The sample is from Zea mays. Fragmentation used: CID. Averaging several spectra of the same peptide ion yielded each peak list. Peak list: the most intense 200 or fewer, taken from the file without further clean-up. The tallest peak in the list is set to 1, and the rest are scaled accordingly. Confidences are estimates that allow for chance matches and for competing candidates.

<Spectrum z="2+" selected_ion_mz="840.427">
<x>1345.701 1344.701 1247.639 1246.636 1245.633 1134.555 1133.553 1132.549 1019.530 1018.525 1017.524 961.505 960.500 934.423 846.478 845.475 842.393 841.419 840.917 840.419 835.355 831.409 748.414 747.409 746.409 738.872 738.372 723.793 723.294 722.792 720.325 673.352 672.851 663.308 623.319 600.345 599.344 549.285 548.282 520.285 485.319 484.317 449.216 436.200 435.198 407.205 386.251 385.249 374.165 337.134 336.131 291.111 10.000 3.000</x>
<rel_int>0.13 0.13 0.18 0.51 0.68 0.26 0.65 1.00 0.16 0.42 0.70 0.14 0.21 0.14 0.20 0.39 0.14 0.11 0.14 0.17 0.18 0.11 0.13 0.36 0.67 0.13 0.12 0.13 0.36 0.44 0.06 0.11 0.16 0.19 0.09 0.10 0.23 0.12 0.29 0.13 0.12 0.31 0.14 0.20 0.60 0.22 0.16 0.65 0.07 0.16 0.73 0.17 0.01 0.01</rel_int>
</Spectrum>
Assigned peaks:
- y3 +PIR, 385.25
- y4 +V, 484.32
- y5 +D, 599.34
- y6 +F, 746.41
- y7 +V, 845.48
- y8 +D, 960.50
- y9 +G, 1017.52
- y10 +D, 1132.55
- y11 +L, 1245.63
- y11(2+), 623.32
- y12 +V, 1344.70
- y12(2+), 672.85
- y13(2+) +M, 738.37
- b3 +GFM, 336.13
- b4 +V, 435.20
- b5 +L, 548.28
- b6 +D, 663.31
- b7 +G, 720.33
- b8 +D, 835.36
- b9 +V, 934.42
- a4, 407.21
- a5, 520.29
- prec-H2O(2+), 831.41
- prec(2+), 840.42
- b3+i, 337.13
- y3+i, 386.25
- b4+i, 436.20
- y4+i, 485.32
- b5+i, 549.29
- y5+i, 600.35
- y12(2+)+i, 673.35
- y13(2+)+i, 738.87
- y6+i, 747.41
- y6+2i, 748.41
- prec(2+)+i, 840.92
- prec(2+)+2i, 841.42
- y7+i, 846.48
- y8+i, 961.51
- y9+i, 1018.53
- y9+2i, 1019.53
- y10+i, 1133.55
- y10+2i, 1134.56
- y11+i, 1246.64
- y11+2i, 1247.64
- y12+i, 1345.70
Candidate: GFMVLDGDVFDVPIR [0.99]
PTMs: none | Elemental formula: C77H118N18O22S | Explained intensity: 90%